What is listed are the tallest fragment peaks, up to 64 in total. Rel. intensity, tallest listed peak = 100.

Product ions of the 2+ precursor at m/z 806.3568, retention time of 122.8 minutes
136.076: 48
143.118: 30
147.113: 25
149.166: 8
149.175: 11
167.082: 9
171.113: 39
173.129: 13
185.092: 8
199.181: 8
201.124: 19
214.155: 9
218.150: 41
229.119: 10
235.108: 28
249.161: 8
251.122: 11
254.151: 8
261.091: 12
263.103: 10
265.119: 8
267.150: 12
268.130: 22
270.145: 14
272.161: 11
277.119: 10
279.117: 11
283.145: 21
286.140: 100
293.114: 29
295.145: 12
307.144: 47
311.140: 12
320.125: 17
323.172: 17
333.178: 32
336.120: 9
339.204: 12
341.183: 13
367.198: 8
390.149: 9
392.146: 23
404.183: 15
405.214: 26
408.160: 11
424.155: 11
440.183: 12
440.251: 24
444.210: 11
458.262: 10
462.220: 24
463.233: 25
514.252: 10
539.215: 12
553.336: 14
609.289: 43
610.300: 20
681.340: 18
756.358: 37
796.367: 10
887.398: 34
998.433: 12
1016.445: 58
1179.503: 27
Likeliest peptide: LGDFYEMFFEDAK (firm, 99%)
Modified residues: none
Monoisotopic mass: 1610.6963 Da
Error: +1.7 ppm
Bonds covered: 11 of 12
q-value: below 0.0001
From protein: DNA mismatch repair protein MutS (mutS, Q8RFK2)
Protein's organism: Fusobacterium nucleatum
Precursor neutral mass: 1610.699 Da
Labelled peaks: 136.076 is imm. Y | 143.118 is a2 | 147.113 is y1 | 171.113 is b2 | 201.124 is y2-NH3 | 218.150 is y2 | 235.108 is internal DF-CO | 251.122 is internal MF-CO | 261.091 is internal EM | 263.103 is internal DF | 265.119 is internal YE-CO | 267.150 is internal FF-CO | 268.130 is b3-H2O | 277.119 is internal FE | 279.117 is internal MF | 283.145 is internal FY-CO | 286.140 is b3 | 293.114 is internal YE | 295.145 is internal FF | 311.140 is internal FY | 320.125 is internal GDF | 333.178 is y3 | 390.149 is internal EMF-H2O | 392.146 is internal FED | 408.160 is internal EMF | 424.155 is internal YEM | 440.183 is internal FYE | 444.210 is y4-H2O | 462.220 is y4 | 539.215 is internal FFED | 609.289 is y5 | 756.358 is y6 | 887.398 is y7 | 998.433 is y8-H2O | 1016.445 is y8 | 1179.503 is y9

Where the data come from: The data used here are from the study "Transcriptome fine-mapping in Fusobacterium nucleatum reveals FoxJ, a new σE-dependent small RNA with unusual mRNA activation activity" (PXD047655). Sample source (organism): Fusobacterium nucleatum subsp. nucleatum ATCC 23726. Experimental condition: strain: ATCC 23726; material: cells; genome: NZ_CP028109.1. enzyme=trypsin. Precursors were fragmented using HCD; instrument: Orbitrap Fusion.